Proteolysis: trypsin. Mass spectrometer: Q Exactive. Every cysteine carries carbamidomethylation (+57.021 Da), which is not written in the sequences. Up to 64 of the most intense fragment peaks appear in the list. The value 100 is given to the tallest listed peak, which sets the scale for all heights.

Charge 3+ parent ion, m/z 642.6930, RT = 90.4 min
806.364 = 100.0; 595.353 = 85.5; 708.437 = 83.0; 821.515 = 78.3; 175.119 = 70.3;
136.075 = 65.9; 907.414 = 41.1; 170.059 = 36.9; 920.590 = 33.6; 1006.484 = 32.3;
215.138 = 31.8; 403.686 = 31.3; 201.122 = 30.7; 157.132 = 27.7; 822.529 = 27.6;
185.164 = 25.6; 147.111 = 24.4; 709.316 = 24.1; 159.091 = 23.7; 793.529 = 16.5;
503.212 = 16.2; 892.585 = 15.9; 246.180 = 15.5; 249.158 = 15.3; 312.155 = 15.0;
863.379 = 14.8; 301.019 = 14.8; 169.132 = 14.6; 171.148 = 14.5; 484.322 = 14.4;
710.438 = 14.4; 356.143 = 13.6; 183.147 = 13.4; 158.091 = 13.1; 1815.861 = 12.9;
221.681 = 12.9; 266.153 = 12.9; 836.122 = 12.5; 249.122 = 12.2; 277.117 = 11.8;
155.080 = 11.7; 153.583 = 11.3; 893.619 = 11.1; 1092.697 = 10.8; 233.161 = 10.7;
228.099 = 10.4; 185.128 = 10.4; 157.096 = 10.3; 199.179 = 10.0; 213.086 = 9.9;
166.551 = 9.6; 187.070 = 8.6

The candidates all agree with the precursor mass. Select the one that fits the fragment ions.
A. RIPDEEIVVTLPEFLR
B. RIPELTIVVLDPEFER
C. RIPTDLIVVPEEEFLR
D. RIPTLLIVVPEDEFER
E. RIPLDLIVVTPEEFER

Which one? E, RIPLDLIVVTPEEFER. Matches (b and y ions) = 1 for A, 1 for B, 1 for C, 1 for D and 10 for E.

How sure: very high
Explained peaks: 175.119 y1; 709.316 y5; 806.364 y6; 403.686 y6^2; 907.414 y7; 1006.484 y8; 595.353 b5; 708.437 b6; 821.515 b7; 920.590 b8; 158.091 y1-17; 793.529 a7; 201.122 internal VT; 249.122 internal EF-28; 277.117 internal EF; 356.143 internal PEE; 503.212 internal PEEF